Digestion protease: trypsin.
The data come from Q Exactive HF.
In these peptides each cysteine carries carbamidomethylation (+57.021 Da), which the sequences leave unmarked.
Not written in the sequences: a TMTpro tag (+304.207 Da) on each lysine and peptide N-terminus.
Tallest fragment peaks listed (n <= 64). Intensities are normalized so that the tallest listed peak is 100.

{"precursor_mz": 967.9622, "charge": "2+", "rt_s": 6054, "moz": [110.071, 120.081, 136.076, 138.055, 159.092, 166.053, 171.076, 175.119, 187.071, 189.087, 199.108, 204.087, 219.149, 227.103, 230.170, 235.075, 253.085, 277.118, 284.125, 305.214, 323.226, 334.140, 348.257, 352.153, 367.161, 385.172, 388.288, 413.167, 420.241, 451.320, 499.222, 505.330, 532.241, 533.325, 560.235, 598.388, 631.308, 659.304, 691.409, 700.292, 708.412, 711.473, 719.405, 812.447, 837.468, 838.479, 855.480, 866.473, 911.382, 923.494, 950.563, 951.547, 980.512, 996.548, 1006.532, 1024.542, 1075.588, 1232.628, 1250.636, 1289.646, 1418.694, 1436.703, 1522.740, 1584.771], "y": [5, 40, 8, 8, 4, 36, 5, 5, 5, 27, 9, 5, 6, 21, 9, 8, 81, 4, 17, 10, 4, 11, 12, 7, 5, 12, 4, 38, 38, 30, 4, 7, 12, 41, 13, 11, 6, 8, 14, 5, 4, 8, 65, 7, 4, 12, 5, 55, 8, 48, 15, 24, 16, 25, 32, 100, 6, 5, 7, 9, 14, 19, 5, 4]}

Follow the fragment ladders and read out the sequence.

In neutral form, the 2+ precursor at m/z 967.9622 has a mass of 1933.910 Da.

y series | from C-terminus | start H2O + H+ (19.018):
y1 166.053: +147.035 = M(+15.99)
y2 253.085: +87.032 = S
y3 352.153: +99.068 = V
y4 499.222: +147.069 = F
y 911.382: +412.160 = an open gap
Step from the final y ion to the whole peptide (MH+): 1023.54 = an open gap

b series (read from the N-terminus; start 1.007, a proton):
b1 420.241: +419.234 = D with the terminal +304.21
b2 533.325: +113.084 = L/I
b3 719.405: +186.080 = W
b4 866.473: +147.068 = F
b5 923.494: +57.021 = G
b6 1024.542: +101.048 = T
b8 1250.636: +226.094 = tentatively E + P, order unknown
b 1436.703: +186.067 = tentatively W, or A + D, or E + G, order unknown

Together the steps give DLWFGT[226.094][186.067]FVSM[Oxidation], with each open stretch written as its mass. L stands for leucine or isoleucine, which have the same mass.

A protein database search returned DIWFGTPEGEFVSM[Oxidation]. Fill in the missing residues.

226.094: PE, 226.095 by calculation
186.067: GE, 186.064 by calculation
Its calculated mass is 1933.909 Da, and the precursor gives 1933.910.

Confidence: near certain
Identified fragments: 120.081 -> imm. F, 159.092 -> imm. W, 166.053 -> y1, 187.071 -> internal EG, 189.087 -> y2-CH4SO, 199.108 -> internal TP, 227.103 -> internal PE, 235.075 -> y2-H2O, 253.085 -> y2, 277.118 -> internal EF, 284.125 -> internal PEG, 305.214 -> whole tag, 334.140 -> y3-H2O, 352.153 -> y3, 385.172 -> internal GTPE, 413.167 -> internal PEGE, 420.241 -> b1, 499.222 -> y4, 505.330 -> a2, 533.325 -> b2, 560.235 -> internal PEGEF, 659.304 -> internal PEGEFV, 691.409 -> a3, 719.405 -> b3, 838.479 -> a4, 866.473 -> b4, 911.382 -> y8, 923.494 -> b5, 996.548 -> a6, 1006.532 -> b6-H2O, 1024.542 -> b6, 1232.628 -> b8-H2O, 1250.636 -> b8, 1289.646 -> b9-H2O, 1418.694 -> b10-H2O, 1436.703 -> b10